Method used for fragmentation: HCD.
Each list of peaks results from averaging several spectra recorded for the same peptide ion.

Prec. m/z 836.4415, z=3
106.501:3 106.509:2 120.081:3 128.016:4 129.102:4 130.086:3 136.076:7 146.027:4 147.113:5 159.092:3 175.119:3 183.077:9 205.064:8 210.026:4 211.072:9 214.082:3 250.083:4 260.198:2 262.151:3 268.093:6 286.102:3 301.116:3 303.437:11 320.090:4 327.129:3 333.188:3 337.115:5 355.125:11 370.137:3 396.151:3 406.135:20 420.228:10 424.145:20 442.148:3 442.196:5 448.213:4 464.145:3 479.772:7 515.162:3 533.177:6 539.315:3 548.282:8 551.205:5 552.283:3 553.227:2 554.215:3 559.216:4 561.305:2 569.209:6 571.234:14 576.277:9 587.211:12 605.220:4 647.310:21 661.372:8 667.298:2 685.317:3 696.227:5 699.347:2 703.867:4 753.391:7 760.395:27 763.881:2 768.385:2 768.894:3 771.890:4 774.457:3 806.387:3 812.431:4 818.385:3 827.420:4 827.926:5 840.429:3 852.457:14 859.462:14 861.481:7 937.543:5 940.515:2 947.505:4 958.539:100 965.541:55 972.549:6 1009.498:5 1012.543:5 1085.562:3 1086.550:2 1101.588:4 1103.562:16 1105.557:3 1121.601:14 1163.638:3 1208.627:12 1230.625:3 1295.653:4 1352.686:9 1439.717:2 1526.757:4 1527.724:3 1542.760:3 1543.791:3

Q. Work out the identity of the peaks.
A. y1 +R = 175.119; y2 +S = 262.151; y3 +A = 333.188; y4 +D = 448.213; y5 +Q = 576.277; y6 +A = 647.310; y7 +I = 760.395; y8 +V = 859.462; y9 +L = 972.549; y10 +E = 1101.588; y11 +E = 1230.625; y14 +PTN = 1542.760; y14^2 = 771.890; b7 = 753.391; b8 +V = 852.457; b9 +I = 965.541; b11 +PT = 1163.638; b13^2 +NE = 703.867; b14^2 +E = 768.385; a9 = 937.543; internal-PTNE = 442.196; internal-PTNEE = 571.234; b14^2+i = 768.894

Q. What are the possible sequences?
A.
1. EGTR(ac)PAVVIPTNEELVIAQDASR, probability 99%

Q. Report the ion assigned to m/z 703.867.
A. What appears at m/z 703.867 is b13^2, namely the first 13 residues (EGTRPAVVIPTNE), charge 2+.

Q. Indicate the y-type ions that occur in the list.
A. y1, y2, y3, y4, y5, y6, y7, y8, y9, y10, y11 and y14.